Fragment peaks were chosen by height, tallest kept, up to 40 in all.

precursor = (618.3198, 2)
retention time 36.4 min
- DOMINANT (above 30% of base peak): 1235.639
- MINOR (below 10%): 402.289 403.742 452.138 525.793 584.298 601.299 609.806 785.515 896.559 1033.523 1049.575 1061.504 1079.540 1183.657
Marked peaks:
- y10+, 1049.575
- b5+, 452.138
- b11+, 1061.504
- a11+, 1033.523
- prec-NH3++, 609.806
- prec+, 1235.639
Leading candidate: GEAGDNVGLLLR plus a sodium ion in place of a proton (+21.982 Da), site not determined [40%]
Precursor neutral mass: 1234.625 Da

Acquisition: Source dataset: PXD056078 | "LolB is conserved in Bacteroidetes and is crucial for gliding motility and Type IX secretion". In terms of species, the sample is from Flavobacterium johnsoniae. The protease here was trypsin. The mass spectrometer used for acquisition was timsTOF Pro.